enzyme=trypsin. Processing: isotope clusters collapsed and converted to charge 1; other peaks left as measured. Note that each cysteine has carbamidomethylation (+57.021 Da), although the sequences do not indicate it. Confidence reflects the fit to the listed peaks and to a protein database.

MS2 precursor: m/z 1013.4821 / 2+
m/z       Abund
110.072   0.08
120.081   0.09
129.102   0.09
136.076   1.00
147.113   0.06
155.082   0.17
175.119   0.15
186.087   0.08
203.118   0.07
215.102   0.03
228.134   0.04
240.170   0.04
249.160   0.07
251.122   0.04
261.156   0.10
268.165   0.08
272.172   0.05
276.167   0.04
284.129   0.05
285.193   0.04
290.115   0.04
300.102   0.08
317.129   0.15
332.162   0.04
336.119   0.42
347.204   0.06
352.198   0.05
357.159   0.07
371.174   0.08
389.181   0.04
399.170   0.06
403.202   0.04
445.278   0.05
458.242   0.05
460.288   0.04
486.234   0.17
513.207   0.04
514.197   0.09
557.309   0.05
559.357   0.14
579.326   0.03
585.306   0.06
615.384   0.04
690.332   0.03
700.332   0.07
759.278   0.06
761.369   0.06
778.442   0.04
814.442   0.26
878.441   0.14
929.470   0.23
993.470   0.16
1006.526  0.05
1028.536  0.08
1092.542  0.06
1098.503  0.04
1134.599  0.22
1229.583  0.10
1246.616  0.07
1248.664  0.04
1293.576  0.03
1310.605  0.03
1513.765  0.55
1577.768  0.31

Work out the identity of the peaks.
136.076 (imm Y) | 175.119 (y1) | 268.165 (internal IPG) | 276.167 (y2) | 336.119 (b3) | 347.204 (y3) | 389.181 (internal GIW[+31.9898]) | 460.288 (y4) | 486.234 (internal PGIW[+31.9898]) | 559.357 (y5) | 585.306 (internal PGIW[+31.9898]V) | 700.332 (internal PGIW[+31.9898]VD) | 814.442 (y8-CH4SO) | 878.441 (y8) | 929.470 (y9-CH4SO) | 993.470 (y9) | 1028.536 (y10-CH4SO) | 1092.542 (y10) | 1246.616 (y11-CH4SO) | 1293.576 (y11-NH3) | 1310.605 (y11) | 1513.765 (y14-CH4SO) | 1577.768 (y14)

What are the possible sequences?
GDYIPGIW[+31.9898]VDGM[+15.9949]DVLATR
Est. probability: 0.90

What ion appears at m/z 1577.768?
m/z 1577.768 corresponds to y14, i.e. the last 14 residues (PGIWVDGMDVLATR), charge 1+.

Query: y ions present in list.
y1, y2, y3, y4, y5, y8, y9, y10, y11 and y14.

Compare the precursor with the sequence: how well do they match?
Expected m/z 1013.4829; deviation -0.8 ppm.